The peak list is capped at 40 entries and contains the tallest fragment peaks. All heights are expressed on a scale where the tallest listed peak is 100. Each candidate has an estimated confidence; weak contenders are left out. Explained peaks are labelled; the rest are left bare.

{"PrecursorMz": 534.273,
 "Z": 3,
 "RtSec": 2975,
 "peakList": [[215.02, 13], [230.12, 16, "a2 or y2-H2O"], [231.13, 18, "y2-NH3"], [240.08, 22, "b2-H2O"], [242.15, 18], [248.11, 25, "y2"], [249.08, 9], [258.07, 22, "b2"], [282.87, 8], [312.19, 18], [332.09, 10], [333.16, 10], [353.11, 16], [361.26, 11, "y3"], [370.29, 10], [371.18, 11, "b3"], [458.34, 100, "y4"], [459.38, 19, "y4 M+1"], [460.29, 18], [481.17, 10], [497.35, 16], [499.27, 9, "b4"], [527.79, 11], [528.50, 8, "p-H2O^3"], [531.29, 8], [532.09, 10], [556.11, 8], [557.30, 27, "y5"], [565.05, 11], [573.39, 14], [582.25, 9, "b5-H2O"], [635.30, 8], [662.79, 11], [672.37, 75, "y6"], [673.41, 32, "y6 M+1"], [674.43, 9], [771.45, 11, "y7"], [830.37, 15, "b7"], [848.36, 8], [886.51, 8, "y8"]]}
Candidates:
1) EQLQTDDVDVPLTK: confident
Molecular formula: C68H113N17O27
Monoisotopic mass: 1599.7992 Da
Bonds covered: 10 of 13
Observed mass: 1599.797 Da
Order not shown by the fragments: E1-Q2, T5-D6, T13-K14

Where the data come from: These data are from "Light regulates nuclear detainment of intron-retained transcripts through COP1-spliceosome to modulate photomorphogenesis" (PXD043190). Species sampled: Arabidopsis thaliana. Sample details: genotype: DCS6 overexpression (YFP tag); treatment: immunoprecipitation bait DCS6 (YFP tag). Digestion enzyme: trypsin. Instrument: Orbitrap Fusion, HCD. Low-resolution MS/MS; allow 0.5 m/z on fragment masses.